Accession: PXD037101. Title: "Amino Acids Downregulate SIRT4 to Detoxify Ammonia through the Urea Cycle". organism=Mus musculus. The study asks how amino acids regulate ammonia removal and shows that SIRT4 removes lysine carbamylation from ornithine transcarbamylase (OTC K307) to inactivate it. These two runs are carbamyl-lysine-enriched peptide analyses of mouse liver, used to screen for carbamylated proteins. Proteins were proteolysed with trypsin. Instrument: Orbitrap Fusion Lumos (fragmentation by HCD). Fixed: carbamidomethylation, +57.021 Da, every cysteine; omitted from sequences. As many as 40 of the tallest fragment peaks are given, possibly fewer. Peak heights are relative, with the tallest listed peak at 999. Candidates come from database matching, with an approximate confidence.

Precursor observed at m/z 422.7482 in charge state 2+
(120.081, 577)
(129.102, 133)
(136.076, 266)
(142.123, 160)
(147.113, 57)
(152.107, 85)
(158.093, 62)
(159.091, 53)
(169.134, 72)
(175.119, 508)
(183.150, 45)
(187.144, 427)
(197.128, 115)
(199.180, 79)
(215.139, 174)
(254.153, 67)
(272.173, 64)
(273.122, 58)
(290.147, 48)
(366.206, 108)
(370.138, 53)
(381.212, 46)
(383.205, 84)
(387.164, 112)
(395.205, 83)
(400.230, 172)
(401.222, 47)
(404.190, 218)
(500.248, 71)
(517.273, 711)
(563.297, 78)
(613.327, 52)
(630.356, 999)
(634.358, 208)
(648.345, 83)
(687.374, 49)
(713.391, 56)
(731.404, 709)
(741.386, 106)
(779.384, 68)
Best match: LTILNDR, 0.90
Elemental formula: C36H65N11O12; Theoretical neutral mass: 843.4814 Da; Bond coverage: 6 of 6
Annotated peaks:
630.356	y5
517.273	y4
731.404	y6
175.119	y1
187.144	a2
404.190	y3
215.139	b2
197.128	b2-H2O
387.164	y3-NH3
366.206	y6 2+
500.248	y4-NH3
158.093	y1-NH3
273.122	y2-NH3
713.391	y6-H2O
613.327	y5-NH3
290.147	y2